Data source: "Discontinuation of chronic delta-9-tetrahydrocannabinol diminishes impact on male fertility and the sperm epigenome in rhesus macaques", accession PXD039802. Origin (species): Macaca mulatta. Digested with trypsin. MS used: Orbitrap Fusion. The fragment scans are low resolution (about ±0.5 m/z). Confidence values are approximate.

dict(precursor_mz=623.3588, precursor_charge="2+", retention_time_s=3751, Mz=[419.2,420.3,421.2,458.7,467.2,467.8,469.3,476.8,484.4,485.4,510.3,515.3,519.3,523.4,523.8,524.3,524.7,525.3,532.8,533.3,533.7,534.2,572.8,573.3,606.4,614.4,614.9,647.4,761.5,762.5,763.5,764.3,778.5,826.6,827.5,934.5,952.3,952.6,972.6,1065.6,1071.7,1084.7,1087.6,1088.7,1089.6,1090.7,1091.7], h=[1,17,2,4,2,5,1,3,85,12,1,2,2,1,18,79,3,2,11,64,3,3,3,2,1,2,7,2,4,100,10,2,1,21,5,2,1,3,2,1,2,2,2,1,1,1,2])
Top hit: (+304.21)-DGGIDPLVR (very strong, 98%)
Modifications: a TMTpro tag on the N-terminus; Chemical formula: C48[13C]7H93N13[15N]2O17; Theoretical neutral mass: 1244.7049 Da; Bond coverage: 5 of 8; Order not fixed by the main ion series: G2-I4, P6-L7
Peak annotations:
484.4  y4+
826.6  y8+
420.3  b1+
647.4  b4+
762.5  b5+
972.6  b7+
1071.7  b8+
614.4  prec-H2O++
421.2  b1+ 13C
485.4  y4+ 13C
763.5  b5+ 13C
827.5  y8+ 13C